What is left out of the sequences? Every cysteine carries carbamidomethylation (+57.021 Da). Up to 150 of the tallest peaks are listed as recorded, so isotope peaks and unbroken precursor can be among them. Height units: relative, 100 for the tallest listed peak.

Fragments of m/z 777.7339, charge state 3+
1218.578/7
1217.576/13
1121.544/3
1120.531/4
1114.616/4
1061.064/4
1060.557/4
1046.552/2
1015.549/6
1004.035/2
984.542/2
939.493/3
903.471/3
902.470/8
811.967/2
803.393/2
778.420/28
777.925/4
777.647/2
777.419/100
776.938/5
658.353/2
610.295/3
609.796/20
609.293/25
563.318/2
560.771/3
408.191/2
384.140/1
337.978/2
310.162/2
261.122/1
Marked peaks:
  560.77 y10 2+
  609.29 y11 2+
  609.80 y11 2+ M+1
  610.30 y11 2+ M+2
  803.39 b7
  902.47 b8
  903.47 b8 M+1
  1015.55 b9
  1114.62 b10
  1120.53 y10
  1121.54 y10 M+1
  1217.58 y11
  1218.58 y11 M+1
Top hit: SLKDMLDVLVPPAEVESFGER (90%)
Mods: none; Elemental formula: C103H167N25O34S; Precursor error: -1.3 ppm; Matched intensity: 37%; Cleavages seen: 5 of 20; Observed mass: 2330.180 Da; Stretches of unproven order: S1-D7, P12-R21

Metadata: The sample derives from Myxococcus xanthus. Sample details: material: cells; treatment: biotin 100 µM and cephalexin 35 µg/ml; time: 4 h; medium: 1% CTT liquid medium; extract: streptavidin enrichment of biotinylated proteins, on-bead tryptic digest. Protease for the digest: trypsin. Note that the data were acquired on Orbitrap Exploris 480 with HCD fragmentation.